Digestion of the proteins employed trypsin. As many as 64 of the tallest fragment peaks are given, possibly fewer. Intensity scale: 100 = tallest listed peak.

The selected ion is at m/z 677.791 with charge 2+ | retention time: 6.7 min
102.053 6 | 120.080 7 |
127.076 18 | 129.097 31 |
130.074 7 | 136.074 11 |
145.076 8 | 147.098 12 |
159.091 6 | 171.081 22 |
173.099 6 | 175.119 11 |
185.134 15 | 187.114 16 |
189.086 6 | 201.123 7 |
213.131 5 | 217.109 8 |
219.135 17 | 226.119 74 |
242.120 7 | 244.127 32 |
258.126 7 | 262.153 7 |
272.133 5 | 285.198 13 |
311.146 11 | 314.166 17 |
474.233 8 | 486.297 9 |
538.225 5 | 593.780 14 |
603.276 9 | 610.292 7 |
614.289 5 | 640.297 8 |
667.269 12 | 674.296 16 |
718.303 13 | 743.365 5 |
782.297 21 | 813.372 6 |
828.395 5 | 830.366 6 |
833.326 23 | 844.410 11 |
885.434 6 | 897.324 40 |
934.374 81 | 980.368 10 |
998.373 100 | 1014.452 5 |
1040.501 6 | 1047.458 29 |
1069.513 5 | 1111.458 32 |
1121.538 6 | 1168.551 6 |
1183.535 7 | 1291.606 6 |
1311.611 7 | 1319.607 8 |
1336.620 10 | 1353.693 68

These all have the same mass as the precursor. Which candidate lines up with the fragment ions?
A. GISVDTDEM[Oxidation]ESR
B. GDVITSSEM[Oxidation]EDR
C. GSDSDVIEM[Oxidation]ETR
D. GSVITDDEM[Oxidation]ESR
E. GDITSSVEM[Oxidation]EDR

Choice D, GSVITDDEM[Oxidation]ESR.

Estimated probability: 0.99
Explained peaks:
175.119: y1
262.153: y2
538.225: y4
667.269: y5
782.297: y6
897.324: y7
998.373: y8
1111.458: y9
244.127: b3
474.233: y4-CH4SO
603.276: y5-CH4SO
718.303: y6-CH4SO
833.326: y7-CH4SO
934.374: y8-CH4SO
980.368: y8-H2O
1047.458: y9-CH4SO
226.119: b3-H2O